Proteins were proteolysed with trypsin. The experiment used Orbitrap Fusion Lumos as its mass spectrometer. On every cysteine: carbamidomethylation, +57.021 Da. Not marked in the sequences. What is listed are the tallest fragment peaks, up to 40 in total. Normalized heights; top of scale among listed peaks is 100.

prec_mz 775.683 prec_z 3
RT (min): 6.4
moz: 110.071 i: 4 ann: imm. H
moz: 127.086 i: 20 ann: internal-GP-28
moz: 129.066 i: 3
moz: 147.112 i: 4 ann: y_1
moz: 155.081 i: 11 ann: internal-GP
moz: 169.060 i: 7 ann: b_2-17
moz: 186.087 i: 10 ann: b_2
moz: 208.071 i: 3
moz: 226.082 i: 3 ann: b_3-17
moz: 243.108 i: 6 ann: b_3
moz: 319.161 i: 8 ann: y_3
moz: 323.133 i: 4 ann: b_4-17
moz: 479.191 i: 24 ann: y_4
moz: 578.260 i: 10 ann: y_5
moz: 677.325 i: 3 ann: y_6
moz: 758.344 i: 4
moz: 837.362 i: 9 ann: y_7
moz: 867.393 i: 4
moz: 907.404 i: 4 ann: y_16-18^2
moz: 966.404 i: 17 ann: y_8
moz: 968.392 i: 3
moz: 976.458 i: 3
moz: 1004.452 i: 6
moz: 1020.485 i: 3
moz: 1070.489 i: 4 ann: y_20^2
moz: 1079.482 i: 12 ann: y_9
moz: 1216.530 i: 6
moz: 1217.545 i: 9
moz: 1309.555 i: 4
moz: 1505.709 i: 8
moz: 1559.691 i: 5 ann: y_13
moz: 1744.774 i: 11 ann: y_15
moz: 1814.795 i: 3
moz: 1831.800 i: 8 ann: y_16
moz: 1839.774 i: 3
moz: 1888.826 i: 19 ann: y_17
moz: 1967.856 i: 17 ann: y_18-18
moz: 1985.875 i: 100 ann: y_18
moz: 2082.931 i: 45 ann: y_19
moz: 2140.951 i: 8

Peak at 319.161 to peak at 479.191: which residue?
Gap 160.030: cysteine (C) with carbamidomethylation, residue mass 160.031.

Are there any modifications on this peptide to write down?
No, nothing to report.

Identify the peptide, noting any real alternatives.
GQGPPGSGQSQQHIECVVCGDK - very strong

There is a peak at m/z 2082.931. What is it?
The identity of the m/z 2082.931 peak is y_19: the last 19 residues (PPGSGQSQQHIECVVCGDK), charge 1+.

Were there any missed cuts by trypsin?
No missed cleavages.

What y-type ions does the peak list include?
y1, y3, y4, y5, y6, y7, y8, y9, y13, y15, y16, y17, y18, y19 and y20.